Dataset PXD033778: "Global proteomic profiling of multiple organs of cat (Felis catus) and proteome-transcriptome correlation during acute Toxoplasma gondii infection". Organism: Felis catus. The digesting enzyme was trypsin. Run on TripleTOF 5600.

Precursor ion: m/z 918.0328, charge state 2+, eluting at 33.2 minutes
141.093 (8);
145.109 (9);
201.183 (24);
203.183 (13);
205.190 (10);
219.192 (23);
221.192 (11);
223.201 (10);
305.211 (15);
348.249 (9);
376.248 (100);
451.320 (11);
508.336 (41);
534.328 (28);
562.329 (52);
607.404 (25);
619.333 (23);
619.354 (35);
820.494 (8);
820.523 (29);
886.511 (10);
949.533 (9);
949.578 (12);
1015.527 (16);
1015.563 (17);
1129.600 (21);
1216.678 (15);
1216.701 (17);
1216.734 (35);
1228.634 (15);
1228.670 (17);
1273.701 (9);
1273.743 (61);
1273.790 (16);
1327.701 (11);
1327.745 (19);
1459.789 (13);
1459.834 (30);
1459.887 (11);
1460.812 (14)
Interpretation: (itraq8)-AWGPGLEGGVVGK(itraq8)
Assignment confidence: 99%
Next best: nothing close
Share of listed intensity explained: 65% | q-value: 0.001 | Protein match: Calponin-homology (CH) domain-containing protein (FLNA, A0ABI7VSR4) | Location: 581-593 | Species: Felis catus | Neutral mass: 1834.051 Da | Stretches of unproven order: P4-L6
Fragment matches:
141.093 (8) = unassigned;
145.109 (9) = unassigned;
201.183 (24) = unassigned;
203.183 (13) = unassigned;
205.190 (10) = unassigned;
219.192 (23) = unassigned;
221.192 (11) = unassigned;
223.201 (10) = unassigned;
305.211 (15) = unassigned;
348.249 (9) = a1;
376.248 (100) = b1;
451.320 (11) = y1;
508.336 (41) = y2;
534.328 (28) = a2;
562.329 (52) = b2;
607.404 (25) = y3;
619.333 (23) = unassigned;
619.354 (35) = b3;
820.494 (8) = unassigned;
820.523 (29) = y6;
886.511 (10) = b6;
949.533 (9) = unassigned;
949.578 (12) = y7;
1015.527 (16) = unassigned;
1015.563 (17) = b7;
1129.600 (21) = b9;
1216.678 (15) = unassigned;
1216.701 (17) = unassigned;
1216.734 (35) = y10;
1228.634 (15) = unassigned;
1228.670 (17) = b10;
1273.701 (9) = unassigned;
1273.743 (61) = y11;
1273.790 (16) = unassigned;
1327.701 (11) = unassigned;
1327.745 (19) = b11;
1459.789 (13) = unassigned;
1459.834 (30) = y12;
1459.887 (11) = unassigned;
1460.812 (14) = unassigned